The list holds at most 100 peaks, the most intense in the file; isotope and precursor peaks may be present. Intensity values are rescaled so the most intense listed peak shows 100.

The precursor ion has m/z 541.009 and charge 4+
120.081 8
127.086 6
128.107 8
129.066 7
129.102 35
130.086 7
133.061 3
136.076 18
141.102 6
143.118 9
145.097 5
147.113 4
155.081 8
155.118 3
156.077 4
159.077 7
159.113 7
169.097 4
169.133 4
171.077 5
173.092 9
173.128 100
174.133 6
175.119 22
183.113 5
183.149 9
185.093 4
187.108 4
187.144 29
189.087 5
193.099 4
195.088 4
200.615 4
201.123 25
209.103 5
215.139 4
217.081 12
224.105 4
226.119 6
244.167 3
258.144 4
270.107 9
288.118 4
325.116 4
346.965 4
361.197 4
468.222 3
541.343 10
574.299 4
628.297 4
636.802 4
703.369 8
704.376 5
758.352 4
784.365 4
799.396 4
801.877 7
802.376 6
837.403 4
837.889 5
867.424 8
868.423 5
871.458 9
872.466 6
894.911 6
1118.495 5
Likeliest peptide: SIATDASSGVHAEESAESTRR
Confidence in the match: 90%
Competing matches: none found
PTMs: none
Monoisotopic mass: 2160.0043 Da
Intensity explained: 38%
Protein match: Protein phosphatase 2C homolog C10F6.17c (ALT_8436, A0AAN4PQW2)
Residues: 41-61
Order not fixed by the main ion series: S1-I2, A3-T4, S7-V10, H11-R20
Annotation: a2 at 173.128, b2 at 201.123, y1 at 175.119, internal-ATD-H2O at 270.107, y15^2+ at 801.877, y15^2+ isotope at 802.376, y17^2+ at 894.911, a2 isotope at 174.133, b2-H2O at 183.113, y10-NH3 at 1118.495, y11^2+ at 636.802, internal-ATD at 288.118, y16^2+ at 837.403, b7-H2O at 628.297, a3 at 244.167

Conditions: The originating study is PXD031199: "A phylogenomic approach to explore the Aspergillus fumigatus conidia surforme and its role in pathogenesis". The sample: material: conidial surface peptides (trypsin shaving); medium: potato dextrose agar. Digestion was done with trypsin. Mass spectrometer used: Q Exactive HF.